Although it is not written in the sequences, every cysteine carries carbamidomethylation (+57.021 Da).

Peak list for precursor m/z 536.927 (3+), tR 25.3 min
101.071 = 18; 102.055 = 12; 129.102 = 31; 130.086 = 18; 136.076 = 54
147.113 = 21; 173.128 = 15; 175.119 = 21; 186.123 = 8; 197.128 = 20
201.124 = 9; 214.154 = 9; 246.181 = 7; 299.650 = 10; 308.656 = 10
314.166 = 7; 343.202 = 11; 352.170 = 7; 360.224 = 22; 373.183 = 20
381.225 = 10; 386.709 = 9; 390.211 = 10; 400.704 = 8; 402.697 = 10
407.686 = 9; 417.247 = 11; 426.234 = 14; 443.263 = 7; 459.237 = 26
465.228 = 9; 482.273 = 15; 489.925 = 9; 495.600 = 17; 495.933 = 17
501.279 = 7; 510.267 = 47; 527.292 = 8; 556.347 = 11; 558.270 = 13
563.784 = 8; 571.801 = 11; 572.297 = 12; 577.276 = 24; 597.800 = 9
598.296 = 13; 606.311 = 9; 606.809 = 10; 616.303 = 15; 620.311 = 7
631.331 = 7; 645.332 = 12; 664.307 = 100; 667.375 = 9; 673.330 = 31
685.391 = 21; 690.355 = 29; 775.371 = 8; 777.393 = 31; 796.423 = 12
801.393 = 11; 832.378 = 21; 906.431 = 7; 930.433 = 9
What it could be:
- RTDKDSEISCLER [high, 99%]
Modified residues: only the fixed ones
Explained intensity: 31%
Stretches of unproven order: R1-D3, L11-E12
Peak annotations: 102.055 = Imm-E, 175.119 = y_1, 299.650 = b_5-H2O++, 308.656 = b_5++, 352.170 = b_6++, 373.183 = b_3, 407.686 = b_7-H2O++, 417.247 = y_3, 501.279 = b_4, 577.276 = y_4, 598.296 = b_5-H2O, 616.303 = b_5, 664.307 = y_5, 777.393 = y_6, 832.378 = b_7, 906.431 = y_7

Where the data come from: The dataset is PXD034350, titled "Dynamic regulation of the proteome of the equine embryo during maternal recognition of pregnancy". Material from Equus caballus was analysed. Recorded for this sample: material: embryo (conceptus). Cleaved with trypsin. Precursors were fragmented using HCD; instrument: Q Exactive HF.